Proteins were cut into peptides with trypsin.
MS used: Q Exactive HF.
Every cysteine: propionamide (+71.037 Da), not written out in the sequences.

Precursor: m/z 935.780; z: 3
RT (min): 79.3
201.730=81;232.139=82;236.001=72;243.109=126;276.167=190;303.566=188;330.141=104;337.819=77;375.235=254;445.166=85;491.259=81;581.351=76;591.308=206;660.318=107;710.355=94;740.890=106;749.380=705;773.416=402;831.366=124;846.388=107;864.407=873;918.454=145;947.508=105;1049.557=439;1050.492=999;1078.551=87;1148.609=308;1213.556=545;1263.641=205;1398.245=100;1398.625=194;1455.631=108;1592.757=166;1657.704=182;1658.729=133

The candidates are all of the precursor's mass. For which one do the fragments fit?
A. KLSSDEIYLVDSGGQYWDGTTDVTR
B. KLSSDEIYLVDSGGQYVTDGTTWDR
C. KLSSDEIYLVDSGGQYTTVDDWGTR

Answer: A (KLSSDEIYLVDSGGQYWDGTTDVTR). The b and y ions that match come to 16 for A, 11 for B and 12 for C.

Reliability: 99%
Fragment matches: {"internal GGQ": 243.109, "y2": 276.167, "internal SGGQ": 330.141, "y3": 375.235, "y5": 591.308, "b6": 660.318, "y7": 749.380, "b7": 773.416, "y8-H2O": 846.388, "y8": 864.407, "b8-H2O": 918.454, "b9": 1049.557, "y9": 1050.492, "b10": 1148.609, "y10": 1213.556, "b11": 1263.641, "y12": 1398.625, "y13": 1455.631, "b15": 1592.757, "y15": 1657.704}